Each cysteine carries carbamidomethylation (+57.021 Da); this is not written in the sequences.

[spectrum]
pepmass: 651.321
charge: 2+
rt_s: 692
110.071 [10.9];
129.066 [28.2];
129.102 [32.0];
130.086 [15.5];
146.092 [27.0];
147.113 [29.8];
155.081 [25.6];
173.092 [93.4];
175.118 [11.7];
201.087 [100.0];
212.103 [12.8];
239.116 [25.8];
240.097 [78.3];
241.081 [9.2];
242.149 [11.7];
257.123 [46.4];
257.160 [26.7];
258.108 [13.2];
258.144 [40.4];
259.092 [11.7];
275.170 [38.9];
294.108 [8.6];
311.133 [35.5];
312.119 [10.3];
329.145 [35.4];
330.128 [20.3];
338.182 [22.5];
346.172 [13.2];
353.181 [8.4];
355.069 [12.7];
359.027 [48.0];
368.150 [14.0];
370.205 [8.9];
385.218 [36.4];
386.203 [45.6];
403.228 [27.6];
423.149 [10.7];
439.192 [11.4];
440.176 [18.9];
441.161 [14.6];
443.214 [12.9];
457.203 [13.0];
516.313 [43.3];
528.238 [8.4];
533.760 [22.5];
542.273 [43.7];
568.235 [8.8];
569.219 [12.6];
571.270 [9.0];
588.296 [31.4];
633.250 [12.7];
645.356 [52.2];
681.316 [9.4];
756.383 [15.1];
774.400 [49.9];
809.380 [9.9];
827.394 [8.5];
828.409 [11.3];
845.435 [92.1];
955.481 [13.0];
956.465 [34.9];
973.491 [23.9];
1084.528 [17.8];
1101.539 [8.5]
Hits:
1) AEQQAEELQQK | secure
Modifications: none
Cleavages seen: 9 of 10
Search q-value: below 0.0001
Precursor neutral mass: 1300.627 Da
Peak labels:
y1	147.11
y2	275.17
y3	403.23
y4	516.31
y5	645.36
y6	774.40
y7	845.44
y8	973.49
b2	201.09
b3	329.15
b4	457.20
b5	528.24
y1-H2O	129.10
y1-NH3	130.09
y2-H2O	257.16
y2-NH3	258.14
y3-H2O	385.22
y3-NH3	386.20
y6-H2O	756.38
y7-NH3	828.41
y8-H2O	955.48
y8-NH3	956.47
y9-NH3	1084.53
y9-H2O²⁺	542.27
b3-H2O	311.13
b3-NH3	312.12
b4-H2O	439.19
b4-NH3	440.18
a2	173.09
int(EQ-H2O)	240.10
int(EE-H2O)	241.08
int(LQ)	242.15
int(QQ)	257.12
int(EQ)	258.11
int(EE)	259.09
int(AEE)	330.13
int(LQQ)	370.21
int(AEEL)	443.21

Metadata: The sample was digested using trypsin. Precursors were fragmented using HCD; instrument: Q Exactive.